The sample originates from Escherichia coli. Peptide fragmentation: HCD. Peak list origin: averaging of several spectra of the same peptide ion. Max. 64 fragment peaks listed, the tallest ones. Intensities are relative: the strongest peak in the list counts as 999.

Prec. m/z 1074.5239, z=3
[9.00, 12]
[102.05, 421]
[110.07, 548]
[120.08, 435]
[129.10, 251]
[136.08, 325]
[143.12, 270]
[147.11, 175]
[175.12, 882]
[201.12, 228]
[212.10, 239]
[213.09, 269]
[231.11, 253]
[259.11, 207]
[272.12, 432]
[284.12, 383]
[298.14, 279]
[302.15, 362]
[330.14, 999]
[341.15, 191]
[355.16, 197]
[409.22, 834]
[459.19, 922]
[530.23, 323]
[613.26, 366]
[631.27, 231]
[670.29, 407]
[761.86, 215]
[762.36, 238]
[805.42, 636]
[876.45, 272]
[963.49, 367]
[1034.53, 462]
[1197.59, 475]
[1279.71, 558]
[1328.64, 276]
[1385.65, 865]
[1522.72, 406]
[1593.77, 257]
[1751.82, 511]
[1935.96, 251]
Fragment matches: 175.12 [y1]; 409.22 [y3]; 805.42 [y7]; 963.49 [y9]; 1034.53 [y10]; 1197.59 [y11]; 1328.64 [y12]; 1385.65 [y13]; 1522.72 [y14]; 761.86 [y14++]; 1751.82 [y17]; 259.11 [b2]; 330.14 [b3]; 459.19 [b4]; 530.23 [b5]; 631.27 [b6]; 613.26 [b6-H2O]; 670.29 [b7-H2O]; 231.11 [a2]; 302.15 [a3]; 201.12 [int(SL)]; 272.12 [int(AEA)]; 102.05 [immonium E]; 110.07 [immonium H]; 120.08 [immonium F]; 136.08 [immonium Y]; 762.36 [y14++ 13C]
Proposed sequence: E(-18.01)FAEATGIDSLAVAIGTAHGMYASAPALDFSR (prob. 99%)
Monoisotopic mass: 3220.5499 Da | Intensity explained: 78% | From protein: D-tagatose-1,6-bisphosphate aldolase subunit GatY (gatY, P0C8J6) | Residues whose order the peaks leave open: E1-F2, G7-I15, G16-A18, S24-A25, P26-D29, F30-S31